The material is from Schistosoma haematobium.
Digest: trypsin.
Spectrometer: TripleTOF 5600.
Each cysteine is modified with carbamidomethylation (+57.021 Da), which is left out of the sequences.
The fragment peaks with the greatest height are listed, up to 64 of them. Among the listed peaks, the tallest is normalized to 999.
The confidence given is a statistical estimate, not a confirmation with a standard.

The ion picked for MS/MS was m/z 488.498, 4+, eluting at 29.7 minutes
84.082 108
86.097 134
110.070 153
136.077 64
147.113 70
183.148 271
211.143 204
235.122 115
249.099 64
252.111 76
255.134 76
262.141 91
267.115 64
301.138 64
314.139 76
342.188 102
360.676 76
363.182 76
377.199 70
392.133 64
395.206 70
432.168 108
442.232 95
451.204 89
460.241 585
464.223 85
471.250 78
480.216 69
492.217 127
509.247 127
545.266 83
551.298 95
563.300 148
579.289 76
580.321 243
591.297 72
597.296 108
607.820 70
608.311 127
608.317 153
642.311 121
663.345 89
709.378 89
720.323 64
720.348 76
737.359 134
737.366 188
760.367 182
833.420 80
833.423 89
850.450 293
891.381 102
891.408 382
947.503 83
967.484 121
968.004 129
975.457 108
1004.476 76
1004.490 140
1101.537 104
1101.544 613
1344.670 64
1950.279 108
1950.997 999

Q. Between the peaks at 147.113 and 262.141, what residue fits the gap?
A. Here the gap is 115.028, a match for aspartate (D) with its residue mass of 115.027.

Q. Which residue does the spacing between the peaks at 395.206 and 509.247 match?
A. Subtraction gives 114.041, which matches the residue mass of asparagine (N) (114.043).

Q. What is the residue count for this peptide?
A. Length: 16 residues.

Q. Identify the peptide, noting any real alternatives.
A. KEHNVELPIMYHPTDK (prob. 0.99)

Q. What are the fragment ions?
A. 84.08 -> immonium K-NH3, 86.10 -> immonium L/I, 110.07 -> immonium H, 136.08 -> immonium Y, 147.11 -> y1, 183.15 -> internal LP-CO, 211.14 -> internal LP, 235.12 -> internal HP, 252.11 -> internal HN, 255.13 -> b4²⁺, 262.14 -> y2, 314.14 -> internal PTD, 342.19 -> internal PIM, 360.68 -> b6-NH3²⁺, 363.18 -> y3, 377.20 -> b3-H2O, 395.21 -> b3, 432.17 -> internal MYH, 442.23 -> y4-H2O, 460.24 -> y4, 480.22 -> internal EHNV, 492.22 -> b4-NH3, 509.25 -> b4, 579.29 -> y5-H2O, 580.32 -> a5, 591.30 -> b5-NH3, 597.30 -> y5, 607.82 -> y10²⁺, 608.31 -> y15³⁺, 608.32 -> b5, 642.31 -> internal PIMYH, 663.35 -> y11-H2O²⁺, 720.32 -> b6-NH3, 737.36 -> b6, 737.37 -> b12-H2O²⁺, 760.37 -> y6, 833.42 -> b7-NH3, 850.45 -> b7, 891.41 -> y7, 947.50 -> b8, 1004.49 -> y8, 1101.54 -> y9, 1951.00 -> p

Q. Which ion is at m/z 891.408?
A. It is y7 at m/z 891.408: the last 7 residues (MYHPTDK), charge 1+.

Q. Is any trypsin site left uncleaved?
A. The sequence shows 1: after K1.

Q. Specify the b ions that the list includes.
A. b3, b4, b5, b6, b7 and b8.